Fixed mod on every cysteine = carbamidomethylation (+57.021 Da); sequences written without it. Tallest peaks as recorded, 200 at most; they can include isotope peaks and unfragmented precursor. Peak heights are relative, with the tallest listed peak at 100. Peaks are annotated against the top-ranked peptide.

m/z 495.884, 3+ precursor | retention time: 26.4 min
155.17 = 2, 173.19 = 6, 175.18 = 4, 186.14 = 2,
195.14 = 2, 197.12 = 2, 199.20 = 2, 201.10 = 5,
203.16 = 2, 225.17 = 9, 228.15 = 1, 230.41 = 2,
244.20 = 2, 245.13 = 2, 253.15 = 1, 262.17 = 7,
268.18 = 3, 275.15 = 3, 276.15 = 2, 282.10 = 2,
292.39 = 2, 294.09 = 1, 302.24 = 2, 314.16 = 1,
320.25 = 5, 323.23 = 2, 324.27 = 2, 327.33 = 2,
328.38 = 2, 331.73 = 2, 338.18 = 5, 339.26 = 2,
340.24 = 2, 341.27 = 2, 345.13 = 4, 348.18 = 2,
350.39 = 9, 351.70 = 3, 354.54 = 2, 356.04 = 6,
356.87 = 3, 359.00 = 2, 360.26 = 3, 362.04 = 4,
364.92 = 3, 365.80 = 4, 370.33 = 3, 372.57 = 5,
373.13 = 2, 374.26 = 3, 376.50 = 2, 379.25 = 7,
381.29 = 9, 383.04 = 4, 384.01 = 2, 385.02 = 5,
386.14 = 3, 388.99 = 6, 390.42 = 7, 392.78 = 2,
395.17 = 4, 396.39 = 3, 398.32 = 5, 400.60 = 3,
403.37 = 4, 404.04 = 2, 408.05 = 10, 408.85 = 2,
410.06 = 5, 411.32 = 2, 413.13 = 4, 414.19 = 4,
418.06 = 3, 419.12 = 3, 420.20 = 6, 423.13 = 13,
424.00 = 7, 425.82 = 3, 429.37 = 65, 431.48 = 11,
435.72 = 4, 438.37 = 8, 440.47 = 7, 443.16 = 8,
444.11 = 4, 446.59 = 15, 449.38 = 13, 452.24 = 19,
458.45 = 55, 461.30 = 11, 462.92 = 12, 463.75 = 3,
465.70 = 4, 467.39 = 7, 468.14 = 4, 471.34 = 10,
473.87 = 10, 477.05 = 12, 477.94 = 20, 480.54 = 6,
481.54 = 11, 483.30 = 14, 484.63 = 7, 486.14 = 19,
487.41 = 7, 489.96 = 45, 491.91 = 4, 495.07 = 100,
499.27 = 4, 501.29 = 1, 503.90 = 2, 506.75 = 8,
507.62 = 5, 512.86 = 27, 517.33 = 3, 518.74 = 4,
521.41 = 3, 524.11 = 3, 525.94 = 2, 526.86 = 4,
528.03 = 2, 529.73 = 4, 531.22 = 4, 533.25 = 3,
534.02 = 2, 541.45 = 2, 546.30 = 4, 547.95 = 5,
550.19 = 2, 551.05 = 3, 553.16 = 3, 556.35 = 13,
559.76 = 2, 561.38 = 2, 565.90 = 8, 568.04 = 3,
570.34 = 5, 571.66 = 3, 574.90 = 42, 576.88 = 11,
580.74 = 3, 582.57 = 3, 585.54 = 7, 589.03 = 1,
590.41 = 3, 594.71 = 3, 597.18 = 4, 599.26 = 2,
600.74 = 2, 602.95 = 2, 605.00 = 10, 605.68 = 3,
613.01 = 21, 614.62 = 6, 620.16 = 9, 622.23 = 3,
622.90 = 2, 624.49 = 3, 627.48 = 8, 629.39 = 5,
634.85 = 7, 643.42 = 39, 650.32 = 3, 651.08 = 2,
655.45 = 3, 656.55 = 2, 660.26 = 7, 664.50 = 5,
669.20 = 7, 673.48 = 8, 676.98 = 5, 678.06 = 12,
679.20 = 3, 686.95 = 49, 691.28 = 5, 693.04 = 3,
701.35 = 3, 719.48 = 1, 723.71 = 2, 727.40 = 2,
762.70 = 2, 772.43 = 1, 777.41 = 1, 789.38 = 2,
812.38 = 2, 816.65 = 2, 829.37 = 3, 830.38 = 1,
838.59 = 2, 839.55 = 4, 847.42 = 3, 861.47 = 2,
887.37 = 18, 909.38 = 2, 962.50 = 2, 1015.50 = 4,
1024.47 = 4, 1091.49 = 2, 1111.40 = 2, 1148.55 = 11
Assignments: 262.17 [y2 +KD] | 531.22 [y5 +GPD] | 691.28 [y6 +C] | 847.42 [y7 +R] | 1148.55 [y10 +GED] | 574.90 [y10^2] | 643.42 [y11^2 +H] | 429.37 [y11^3] | 686.95 [y12^2 +S] | 458.45 [y12^3] | 201.10 [b2 +IS] | 395.17 [b4 +HG] | 477.94 [b8^2] | 506.75 [b9^2 +G] | 613.01 [b11^2 +PD] | 173.19 [a2] | 489.96 [precursor-H2O^3]
Best match: ISHGEDRCGPDKD (99%)
Chemical formula: C58H92N20O24S
Theoretical neutral mass: 1484.6314 Da
Explained intensity: 29%
Observed mass: 1484.630 Da
Residues the ladder does not order: E5-D6, P10-D11, K12-D13

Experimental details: Sampled organism(s): Pogona vitticeps. Proteins were subjected to digestion with trypsin. The spectra were recorded on Orbitrap Fusion Lumos. The fragment scans are low resolution (about ±0.5 m/z).